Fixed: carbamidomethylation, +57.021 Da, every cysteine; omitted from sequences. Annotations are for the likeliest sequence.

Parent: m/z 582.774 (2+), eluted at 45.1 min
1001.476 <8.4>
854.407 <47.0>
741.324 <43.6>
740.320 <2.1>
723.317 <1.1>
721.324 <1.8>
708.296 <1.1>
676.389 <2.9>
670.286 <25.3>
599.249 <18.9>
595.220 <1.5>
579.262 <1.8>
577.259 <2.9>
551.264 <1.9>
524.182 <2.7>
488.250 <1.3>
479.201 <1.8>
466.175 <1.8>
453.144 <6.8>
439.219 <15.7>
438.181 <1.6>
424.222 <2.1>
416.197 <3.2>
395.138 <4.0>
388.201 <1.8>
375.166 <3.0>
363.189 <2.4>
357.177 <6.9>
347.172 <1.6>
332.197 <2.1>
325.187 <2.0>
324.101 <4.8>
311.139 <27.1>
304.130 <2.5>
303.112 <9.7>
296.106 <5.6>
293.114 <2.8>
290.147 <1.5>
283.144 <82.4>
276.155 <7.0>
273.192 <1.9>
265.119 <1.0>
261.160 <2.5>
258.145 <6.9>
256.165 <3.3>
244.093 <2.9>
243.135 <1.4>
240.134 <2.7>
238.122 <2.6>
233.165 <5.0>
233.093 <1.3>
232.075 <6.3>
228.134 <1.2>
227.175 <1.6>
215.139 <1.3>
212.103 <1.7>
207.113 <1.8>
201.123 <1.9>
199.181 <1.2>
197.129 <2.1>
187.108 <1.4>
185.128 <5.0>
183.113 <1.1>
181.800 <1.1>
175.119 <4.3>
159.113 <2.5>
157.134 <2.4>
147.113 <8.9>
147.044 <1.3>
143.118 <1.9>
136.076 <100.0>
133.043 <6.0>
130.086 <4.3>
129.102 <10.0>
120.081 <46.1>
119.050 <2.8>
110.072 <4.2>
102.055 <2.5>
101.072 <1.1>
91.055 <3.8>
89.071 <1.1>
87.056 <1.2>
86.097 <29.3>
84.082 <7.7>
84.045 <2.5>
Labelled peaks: E-H2O immonium 84.05 | K-NH3 immonium 84.08 | L/I immonium 86.10 | E immonium 102.06 | F immonium 120.08 | y1-H2O 129.10 | y1-NH3 130.09 | C(cam) immonium 133.04 | Y immonium 136.08 | y1 147.11 | int. LA-CO 157.13 | int. LA 185.13 | int. AC 232.08 | int. FL-CO 233.17 | int. LAA 256.17 | y2-H2O 258.15 | int. FL 261.16 | int. YE-CO 265.12 | y2 276.16 | a2 283.14 | int. YE 293.11 | int. CY-CO 296.11 | int. AAC 303.11 | b2 311.14 | int. CY 324.10 | int. FLA 332.20 | int. ACY 395.14 | int. LAAC 416.20 | b3 424.22 | y3 439.22 | int. CYE 453.14 | int. AACY 466.18 | int. ACYE 524.18 | y4 599.25 | y5 670.29 | y6-H2O 723.32 | y6 741.32 | y7 854.41 | y8 1001.48
Candidate: YFLAACYEK (99%)
Modified residues: only the fixed ones; Calculated monoisotopic mass: 1163.5321 Da; Backbone bonds with an ion: 8 of 8; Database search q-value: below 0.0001; Observed mass: 1163.533 Da

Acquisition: Sample conditions: organism: Treponema phagedenis; material: cell pellet. Proteins were proteolysed with trypsin. The spectra were recorded on Q Exactive.